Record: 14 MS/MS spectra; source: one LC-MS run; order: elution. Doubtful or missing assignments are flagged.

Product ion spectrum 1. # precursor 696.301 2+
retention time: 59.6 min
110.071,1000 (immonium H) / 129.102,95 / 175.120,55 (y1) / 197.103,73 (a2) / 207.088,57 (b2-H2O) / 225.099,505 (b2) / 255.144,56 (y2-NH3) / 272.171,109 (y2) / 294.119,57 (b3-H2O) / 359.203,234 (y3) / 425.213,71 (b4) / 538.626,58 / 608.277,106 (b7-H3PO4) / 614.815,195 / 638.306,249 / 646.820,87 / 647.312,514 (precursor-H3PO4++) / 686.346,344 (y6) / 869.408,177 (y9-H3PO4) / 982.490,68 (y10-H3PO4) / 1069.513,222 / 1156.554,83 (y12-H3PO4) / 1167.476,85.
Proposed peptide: HSSLGGS[Phospho]PTESPR
P(correct): 0.99
Modified residues: phosphorylation on S7
Chemical formula: C53H87N18O24P
Explained intensity: 78%
Cleavages seen: 6 of 12
Organism: Caenorhabditis elegans

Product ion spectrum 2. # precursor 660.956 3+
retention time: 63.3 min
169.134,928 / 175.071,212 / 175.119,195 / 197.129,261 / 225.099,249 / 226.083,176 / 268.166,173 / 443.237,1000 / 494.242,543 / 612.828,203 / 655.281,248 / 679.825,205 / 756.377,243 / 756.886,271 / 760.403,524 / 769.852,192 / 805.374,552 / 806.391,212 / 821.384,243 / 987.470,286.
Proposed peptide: no peptide assigned

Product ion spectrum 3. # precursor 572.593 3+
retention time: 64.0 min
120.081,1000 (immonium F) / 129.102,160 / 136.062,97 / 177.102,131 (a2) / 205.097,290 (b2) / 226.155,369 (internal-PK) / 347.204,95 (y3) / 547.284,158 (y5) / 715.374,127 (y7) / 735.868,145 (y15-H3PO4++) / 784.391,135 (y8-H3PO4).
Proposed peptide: FGSETSPKS[Phospho]PAAEATR
P(correct): 0.80
Could also be: FGSETS[Phospho]PKSPAAEATR (0.05); another sequence or form (0.15)
Same sequence; the site is what is uncertain.
Organism: Caenorhabditis elegans

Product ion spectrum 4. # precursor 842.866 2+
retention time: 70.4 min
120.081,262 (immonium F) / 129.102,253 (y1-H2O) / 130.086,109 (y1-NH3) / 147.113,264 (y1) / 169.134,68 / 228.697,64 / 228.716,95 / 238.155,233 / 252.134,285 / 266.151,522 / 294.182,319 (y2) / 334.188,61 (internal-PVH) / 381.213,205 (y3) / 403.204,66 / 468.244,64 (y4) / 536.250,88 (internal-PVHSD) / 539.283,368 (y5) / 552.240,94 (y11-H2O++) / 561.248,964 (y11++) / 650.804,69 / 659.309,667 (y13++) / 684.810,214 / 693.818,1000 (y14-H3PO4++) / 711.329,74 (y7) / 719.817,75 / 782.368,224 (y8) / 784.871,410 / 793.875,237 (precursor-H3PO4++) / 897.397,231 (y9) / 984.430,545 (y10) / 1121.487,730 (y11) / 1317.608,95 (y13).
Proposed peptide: ISS[Phospho]PVHSDAGDASSFK
P(correct): 0.98
Modified residues: phosphorylation on S3
Chemical formula: C68H106N19O29P
Explained intensity: 77%
Cleavages seen: 11 of 15
Organism: Caenorhabditis elegans

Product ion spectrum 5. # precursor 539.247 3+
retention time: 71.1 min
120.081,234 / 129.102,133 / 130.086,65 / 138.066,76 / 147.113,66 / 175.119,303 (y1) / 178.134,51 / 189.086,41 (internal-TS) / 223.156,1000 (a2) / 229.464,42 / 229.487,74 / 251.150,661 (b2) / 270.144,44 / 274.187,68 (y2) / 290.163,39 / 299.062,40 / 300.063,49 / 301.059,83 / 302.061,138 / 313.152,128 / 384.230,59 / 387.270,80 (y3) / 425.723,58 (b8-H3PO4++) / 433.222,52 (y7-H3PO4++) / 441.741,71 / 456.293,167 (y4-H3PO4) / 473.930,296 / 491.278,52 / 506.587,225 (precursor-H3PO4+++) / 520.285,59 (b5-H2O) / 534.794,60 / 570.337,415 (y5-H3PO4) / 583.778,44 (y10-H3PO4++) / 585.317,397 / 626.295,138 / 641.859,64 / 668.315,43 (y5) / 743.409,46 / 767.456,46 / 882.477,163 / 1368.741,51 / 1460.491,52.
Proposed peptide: HITSVDS[Phospho]KNS[Phospho]LVR
P(correct): 0.90
Could also be: HITS[Phospho]VDSKNS[Phospho]LVR (0.10)
Same sequence; the site is what is uncertain.
Modified residues: phosphorylation on S7 and phosphorylation on S10
Chemical formula: C61H108N20O27P2
Explained intensity: 54%
Cleavages seen: 5 of 12

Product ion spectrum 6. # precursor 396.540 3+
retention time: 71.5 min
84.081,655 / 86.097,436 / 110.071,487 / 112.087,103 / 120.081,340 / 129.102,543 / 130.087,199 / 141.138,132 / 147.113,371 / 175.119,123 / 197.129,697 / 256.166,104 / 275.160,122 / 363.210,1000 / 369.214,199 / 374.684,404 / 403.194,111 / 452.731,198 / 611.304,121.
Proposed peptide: not identified

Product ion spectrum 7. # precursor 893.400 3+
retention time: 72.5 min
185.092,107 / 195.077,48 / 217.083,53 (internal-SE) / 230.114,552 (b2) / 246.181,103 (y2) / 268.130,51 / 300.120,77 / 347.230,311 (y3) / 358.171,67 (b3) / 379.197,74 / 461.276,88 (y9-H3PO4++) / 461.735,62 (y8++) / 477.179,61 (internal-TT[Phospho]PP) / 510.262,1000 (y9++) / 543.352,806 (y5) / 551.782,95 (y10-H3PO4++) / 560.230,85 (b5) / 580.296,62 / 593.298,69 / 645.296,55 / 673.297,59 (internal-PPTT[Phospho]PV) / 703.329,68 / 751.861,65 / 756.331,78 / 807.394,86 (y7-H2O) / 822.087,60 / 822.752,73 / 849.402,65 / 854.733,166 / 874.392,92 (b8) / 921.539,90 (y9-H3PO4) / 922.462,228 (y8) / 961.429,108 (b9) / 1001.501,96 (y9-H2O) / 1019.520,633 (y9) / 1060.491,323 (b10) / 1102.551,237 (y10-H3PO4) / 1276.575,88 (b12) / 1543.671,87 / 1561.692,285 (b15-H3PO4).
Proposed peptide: TQQSDKDASVSETTT[Phospho]PPTT[Phospho]PVTVK
P(correct): 0.70
Could also be: TQQSDKDASVSETTT[Phospho]PPT[Phospho]TPVTVK (0.20); TQQSDKDASVSET[Phospho]TTPPTT[Phospho]PVTVK (0.05)
Same sequence; the site is what is uncertain.
Organism: Caenorhabditis elegans

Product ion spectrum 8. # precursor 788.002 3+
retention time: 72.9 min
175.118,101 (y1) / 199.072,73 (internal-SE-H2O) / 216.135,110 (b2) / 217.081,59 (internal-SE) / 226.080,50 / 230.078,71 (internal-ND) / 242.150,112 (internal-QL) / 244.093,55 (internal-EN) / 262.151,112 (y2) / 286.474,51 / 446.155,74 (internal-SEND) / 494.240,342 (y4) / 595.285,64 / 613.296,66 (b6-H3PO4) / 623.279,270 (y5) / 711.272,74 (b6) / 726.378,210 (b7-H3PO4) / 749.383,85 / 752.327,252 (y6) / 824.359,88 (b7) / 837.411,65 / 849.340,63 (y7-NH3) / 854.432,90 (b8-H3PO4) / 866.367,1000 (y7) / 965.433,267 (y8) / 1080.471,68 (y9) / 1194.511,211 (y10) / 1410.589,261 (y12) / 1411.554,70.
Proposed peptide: SKS[Phospho]AEQLQSENDVNEETMSR
P(correct): 0.95
Modified residues: phosphorylation on S3
Chemical formula: C89H149N28O43PS
Explained intensity: 91%
Cleavages seen: 13 of 19
Organism: Caenorhabditis elegans

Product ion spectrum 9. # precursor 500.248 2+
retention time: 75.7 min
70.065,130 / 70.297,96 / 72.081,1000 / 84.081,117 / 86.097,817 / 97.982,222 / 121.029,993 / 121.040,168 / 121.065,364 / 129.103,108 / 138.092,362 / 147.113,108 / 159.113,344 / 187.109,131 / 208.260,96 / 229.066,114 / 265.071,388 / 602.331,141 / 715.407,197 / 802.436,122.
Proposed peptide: unidentified

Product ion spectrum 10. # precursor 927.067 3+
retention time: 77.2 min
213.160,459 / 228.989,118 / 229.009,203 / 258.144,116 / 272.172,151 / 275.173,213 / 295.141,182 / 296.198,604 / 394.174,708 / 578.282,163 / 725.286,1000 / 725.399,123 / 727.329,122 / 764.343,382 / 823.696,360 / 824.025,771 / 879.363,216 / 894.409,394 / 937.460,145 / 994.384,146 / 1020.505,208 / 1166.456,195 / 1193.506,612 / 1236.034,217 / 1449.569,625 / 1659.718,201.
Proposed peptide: unknown

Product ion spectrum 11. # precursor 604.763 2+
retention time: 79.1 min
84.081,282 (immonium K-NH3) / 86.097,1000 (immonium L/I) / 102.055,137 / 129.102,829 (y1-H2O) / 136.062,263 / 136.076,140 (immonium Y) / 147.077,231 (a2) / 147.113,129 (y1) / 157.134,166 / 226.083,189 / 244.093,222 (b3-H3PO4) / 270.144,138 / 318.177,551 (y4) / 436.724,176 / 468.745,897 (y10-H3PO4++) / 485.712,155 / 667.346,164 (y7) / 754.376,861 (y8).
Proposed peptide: SSS[Phospho]LSSYVGGGK
P(correct): 0.50
Could also be: SS[Phospho]SLSSYVGGGK (0.30); S[Phospho]SSLSSYVGGGK (0.15)
Same sequence; the site is what is uncertain.
Organism: Caenorhabditis elegans

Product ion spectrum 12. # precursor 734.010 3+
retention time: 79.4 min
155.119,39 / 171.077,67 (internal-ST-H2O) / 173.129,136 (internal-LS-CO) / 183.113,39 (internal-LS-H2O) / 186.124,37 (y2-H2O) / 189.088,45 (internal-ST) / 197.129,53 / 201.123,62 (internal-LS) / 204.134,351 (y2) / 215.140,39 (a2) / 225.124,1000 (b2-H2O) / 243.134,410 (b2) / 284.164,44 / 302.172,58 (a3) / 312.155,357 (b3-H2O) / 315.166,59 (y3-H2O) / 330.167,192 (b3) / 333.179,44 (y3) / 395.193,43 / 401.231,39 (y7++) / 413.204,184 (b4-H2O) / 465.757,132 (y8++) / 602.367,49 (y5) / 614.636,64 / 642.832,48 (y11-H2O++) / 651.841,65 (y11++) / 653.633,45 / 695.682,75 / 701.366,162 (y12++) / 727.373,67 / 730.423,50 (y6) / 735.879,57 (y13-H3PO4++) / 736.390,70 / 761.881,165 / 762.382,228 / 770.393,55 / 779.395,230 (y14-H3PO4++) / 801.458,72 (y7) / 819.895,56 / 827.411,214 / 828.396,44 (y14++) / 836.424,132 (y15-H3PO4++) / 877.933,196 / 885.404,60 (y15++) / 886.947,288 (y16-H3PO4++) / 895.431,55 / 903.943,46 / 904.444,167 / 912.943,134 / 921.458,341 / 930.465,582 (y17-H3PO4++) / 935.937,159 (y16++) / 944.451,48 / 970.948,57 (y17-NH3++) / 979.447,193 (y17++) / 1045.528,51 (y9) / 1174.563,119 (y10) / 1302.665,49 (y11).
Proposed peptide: [Acetyl]-SLSTNSS[Phospho]VKEDEAQRIEGK
P(correct): 0.90
Could also be: [Acetyl]-SLSTNS[Phospho]SVKEDEAQRIEGK (0.05)
Same sequence; the site is what is uncertain.
Modified residues: acetylation on the N-terminus and phosphorylation on S7
Chemical formula: C86H147N26O39P
Explained intensity: 72%
Cleavages seen: 14 of 18
Organism: Caenorhabditis elegans

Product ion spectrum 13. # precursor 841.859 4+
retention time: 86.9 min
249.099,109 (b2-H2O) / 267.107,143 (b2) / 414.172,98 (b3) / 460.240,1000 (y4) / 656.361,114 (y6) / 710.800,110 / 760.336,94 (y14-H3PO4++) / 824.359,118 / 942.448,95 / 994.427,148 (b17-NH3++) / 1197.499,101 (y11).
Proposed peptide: EHFEPEDDHSPVVQTQEYSASES[Phospho]PVPSEK
P(correct): 0.40
Could also be: EHFEPEDDHSPVVQTQEYSAS[Phospho]ESPVPSEK (0.10); another sequence or form (0.50)
Same sequence; the site is what is uncertain.

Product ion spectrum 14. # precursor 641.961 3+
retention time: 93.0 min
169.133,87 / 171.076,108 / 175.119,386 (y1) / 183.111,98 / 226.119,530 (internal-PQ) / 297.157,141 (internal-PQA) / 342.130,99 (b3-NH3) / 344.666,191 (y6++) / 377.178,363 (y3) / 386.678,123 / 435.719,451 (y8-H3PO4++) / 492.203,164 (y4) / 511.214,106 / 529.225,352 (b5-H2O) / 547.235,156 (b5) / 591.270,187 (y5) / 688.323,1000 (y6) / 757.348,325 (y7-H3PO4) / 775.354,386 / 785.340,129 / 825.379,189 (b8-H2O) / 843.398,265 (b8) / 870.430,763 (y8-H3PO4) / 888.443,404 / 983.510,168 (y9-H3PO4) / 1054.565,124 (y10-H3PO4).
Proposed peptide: QETSTPQAILS[Phospho]PVDSDR
P(correct): 0.98
Modified residues: phosphorylation on S11
Chemical formula: C76H127N22O34P
Explained intensity: 80%
Cleavages seen: 7 of 16
Organism: Caenorhabditis elegans

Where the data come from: Sampled organism(s): Caenorhabditis elegans. Young adult worms sonicated in PTS buffer; biotinylated proteins enriched on streptavidin agarose; reduced, alkylated, trypsin digested, detergent removed, C18 desalted. Recorded for this sample: material: whole animals, neuronal proteins labelled by TurboID; genotype: pkc-1(nj3) loss of function; pan-neuronal TurboID; time: young adult; extract: streptavidin-enriched proteins, phosphopeptides. Protease for the digest: trypsin. Fragment spectra were generated by HCD and measured on Q Exactive HF.